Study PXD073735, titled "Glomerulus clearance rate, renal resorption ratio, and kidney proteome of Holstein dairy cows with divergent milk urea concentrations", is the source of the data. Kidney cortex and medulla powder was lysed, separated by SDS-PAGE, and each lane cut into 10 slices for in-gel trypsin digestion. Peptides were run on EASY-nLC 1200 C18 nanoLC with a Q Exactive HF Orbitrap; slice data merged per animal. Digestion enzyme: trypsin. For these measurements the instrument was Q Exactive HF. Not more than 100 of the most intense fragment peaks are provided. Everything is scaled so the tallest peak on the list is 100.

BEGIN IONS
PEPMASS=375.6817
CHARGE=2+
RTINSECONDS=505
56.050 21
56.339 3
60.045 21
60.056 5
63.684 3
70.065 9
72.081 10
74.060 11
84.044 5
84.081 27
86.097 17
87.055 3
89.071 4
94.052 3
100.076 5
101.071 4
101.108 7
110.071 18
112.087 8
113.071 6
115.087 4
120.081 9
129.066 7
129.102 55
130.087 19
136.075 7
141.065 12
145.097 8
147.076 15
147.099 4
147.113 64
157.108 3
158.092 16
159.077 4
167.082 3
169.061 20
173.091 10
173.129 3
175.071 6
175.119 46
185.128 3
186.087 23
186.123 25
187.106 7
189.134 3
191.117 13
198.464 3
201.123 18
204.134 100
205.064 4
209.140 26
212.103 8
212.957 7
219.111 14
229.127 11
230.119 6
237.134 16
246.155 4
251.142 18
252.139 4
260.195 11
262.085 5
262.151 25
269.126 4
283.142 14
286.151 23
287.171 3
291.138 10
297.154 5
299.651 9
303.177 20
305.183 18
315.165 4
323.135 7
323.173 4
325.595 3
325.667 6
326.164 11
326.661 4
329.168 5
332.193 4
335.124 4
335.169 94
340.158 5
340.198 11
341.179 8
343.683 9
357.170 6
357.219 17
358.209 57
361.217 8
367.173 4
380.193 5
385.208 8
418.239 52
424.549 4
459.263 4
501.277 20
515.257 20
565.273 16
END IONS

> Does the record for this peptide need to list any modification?
Modified: yes (oxidation on M3).

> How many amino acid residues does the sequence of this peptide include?
It contains 7 residues.

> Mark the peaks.
y1 +R 175.12; y2 +S 262.15; y3 +V 361.22; y4 +G 418.24; y5 +M[Oxidation] 565.27; y5^2+ 283.14; y6^2+ +N 340.16; b2 +AN 186.09; y1-18 157.11; y5-64 501.28; y5-64^2+ 251.14; b2-17 169.06; b3-64 269.13; a2 158.09; precursor-64^2+ 343.68; precursor-17^2+ 367.17; S immonium 60.05; V immonium 72.08; N immonium 87.06; R-17 immonium 112.09

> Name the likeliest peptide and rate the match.
ANM[Oxidation]GVSR
How sure: near certain, 99%
Not ruled out: nothing close

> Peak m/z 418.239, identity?
Identity of m/z 418.239: y4 - the last 4 residues (GVSR), charge 1+.